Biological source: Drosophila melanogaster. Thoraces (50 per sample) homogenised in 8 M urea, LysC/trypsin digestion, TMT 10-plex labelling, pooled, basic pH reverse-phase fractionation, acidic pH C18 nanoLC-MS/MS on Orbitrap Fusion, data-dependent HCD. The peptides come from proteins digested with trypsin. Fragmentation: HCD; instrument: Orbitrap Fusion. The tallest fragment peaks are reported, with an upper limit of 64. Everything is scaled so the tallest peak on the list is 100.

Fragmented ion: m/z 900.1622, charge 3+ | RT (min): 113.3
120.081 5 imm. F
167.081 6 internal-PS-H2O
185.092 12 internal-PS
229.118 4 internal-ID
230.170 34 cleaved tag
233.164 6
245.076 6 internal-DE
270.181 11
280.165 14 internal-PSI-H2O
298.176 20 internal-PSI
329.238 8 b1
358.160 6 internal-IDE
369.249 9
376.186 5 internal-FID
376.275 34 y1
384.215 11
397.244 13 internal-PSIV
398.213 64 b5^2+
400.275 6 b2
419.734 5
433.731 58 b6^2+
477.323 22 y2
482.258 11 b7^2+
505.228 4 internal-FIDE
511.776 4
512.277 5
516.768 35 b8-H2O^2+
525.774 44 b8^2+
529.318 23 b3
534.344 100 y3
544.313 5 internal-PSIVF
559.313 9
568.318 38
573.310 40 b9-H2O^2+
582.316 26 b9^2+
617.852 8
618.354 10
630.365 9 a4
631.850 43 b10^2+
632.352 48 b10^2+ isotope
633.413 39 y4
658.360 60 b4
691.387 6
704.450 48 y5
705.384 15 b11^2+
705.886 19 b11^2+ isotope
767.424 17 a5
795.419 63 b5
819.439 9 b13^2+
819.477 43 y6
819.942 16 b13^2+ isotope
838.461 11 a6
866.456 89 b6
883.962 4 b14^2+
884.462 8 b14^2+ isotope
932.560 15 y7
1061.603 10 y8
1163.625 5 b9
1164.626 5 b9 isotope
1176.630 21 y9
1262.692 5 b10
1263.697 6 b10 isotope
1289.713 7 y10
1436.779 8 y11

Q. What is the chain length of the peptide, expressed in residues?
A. 21 residues.

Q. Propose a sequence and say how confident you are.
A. [TMT6plex]-VAEEHAPSIVFIDEIDAVGTK[TMT6plex] - 99%

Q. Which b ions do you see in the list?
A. b1, b2, b3, b4, b5, b6, b7, b8, b9, b10, b11, b13 and b14.

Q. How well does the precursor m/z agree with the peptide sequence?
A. The calculated value is m/z 900.1616, and the resulting error is +0.6 ppm.

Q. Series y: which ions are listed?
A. y1, y2, y3, y4, y5, y6, y7, y8, y9, y10 and y11.

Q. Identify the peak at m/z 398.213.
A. At m/z 398.213 the ion is b5^2+, which denotes the first 5 residues (VAEEH), charge 2+.